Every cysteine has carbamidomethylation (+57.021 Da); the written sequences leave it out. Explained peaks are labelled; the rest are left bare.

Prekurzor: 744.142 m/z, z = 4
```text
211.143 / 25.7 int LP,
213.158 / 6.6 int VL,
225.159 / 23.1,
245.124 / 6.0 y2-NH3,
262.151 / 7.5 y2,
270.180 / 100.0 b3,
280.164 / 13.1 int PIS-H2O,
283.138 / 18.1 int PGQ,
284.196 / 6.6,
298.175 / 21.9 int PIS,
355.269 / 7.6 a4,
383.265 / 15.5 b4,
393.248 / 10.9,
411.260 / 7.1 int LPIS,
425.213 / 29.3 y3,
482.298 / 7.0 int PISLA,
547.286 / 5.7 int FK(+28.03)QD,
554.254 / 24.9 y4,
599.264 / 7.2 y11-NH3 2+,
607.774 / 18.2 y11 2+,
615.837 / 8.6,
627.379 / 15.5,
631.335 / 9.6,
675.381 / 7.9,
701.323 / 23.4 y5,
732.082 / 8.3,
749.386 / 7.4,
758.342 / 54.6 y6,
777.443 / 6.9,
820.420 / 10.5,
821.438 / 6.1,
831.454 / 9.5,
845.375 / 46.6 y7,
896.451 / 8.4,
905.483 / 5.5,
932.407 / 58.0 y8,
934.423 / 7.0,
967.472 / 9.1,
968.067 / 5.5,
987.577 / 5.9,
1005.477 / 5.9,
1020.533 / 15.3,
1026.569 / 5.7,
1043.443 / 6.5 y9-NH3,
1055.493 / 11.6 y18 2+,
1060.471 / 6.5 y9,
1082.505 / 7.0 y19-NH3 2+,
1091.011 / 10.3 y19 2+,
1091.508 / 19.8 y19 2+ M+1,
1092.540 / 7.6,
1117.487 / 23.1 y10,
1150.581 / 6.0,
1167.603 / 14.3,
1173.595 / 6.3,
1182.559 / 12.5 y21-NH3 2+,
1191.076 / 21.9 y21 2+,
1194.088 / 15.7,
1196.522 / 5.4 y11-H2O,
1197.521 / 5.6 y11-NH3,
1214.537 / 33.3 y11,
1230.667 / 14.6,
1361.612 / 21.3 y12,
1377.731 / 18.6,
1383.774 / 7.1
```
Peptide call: AVVLPISLATTFK(+28.03)QDFPGQSSGFEYSR
Reliability: likely

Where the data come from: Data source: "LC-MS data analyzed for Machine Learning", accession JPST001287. Sampled organism(s): Mus musculus. Sample details: strain: C57BL/6; material: liver; health: healthy adult male; extract: tryptic and Lys-C peptides; mix: light and heavy dimethyl-labelled liver digest 1:1. Protein cleavage by trypsin. Note that the instrument was Q Exactive.